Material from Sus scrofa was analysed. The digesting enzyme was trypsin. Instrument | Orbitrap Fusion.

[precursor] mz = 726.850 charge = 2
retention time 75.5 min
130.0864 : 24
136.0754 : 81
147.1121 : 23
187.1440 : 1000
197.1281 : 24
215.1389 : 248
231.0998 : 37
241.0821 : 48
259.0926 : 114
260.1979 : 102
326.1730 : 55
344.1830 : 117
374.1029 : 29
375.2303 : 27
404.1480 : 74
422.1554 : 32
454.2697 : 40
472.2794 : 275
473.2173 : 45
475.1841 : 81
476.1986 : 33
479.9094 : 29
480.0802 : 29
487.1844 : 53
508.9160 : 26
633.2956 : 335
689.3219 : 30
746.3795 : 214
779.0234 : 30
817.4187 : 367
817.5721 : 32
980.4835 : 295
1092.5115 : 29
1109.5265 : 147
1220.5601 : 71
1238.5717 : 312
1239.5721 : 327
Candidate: TIEEYAIC(cm)PDLK
Match confidence: 0.99
PTMs: carboxymethylation on C8
Molecular formula: C64H101N13O23S
Monoisotopic mass: 1451.6854 Da
Share of listed intensity explained: 93%
Neutral mass: 1451.685 Da
Annotated peaks:
y1 +K	147.11
y2 +L	260.20
y3 +D	375.23
y4 +P	472.28
y5 +C(cm)	633.30
y6 +I	746.38
y7 +A	817.42
y8 +Y	980.48
y9 +E	1109.53
y10 +E	1238.57
b2 +TI	215.14
b3 +E	344.18
y1-17	130.09
y4-18	454.27
y9-17	1092.51
y10-18	1220.56
b2-18	197.13
b3-18	326.17
b6-18	689.32
a2	187.14
EE-28 internal	231.10
EE-18 internal	241.08
EE internal	259.09
C(cm)PD internal	374.10
EEY-18 internal	404.15
EEY internal	422.16
imm. Y	136.08
y10 iso1	1239.57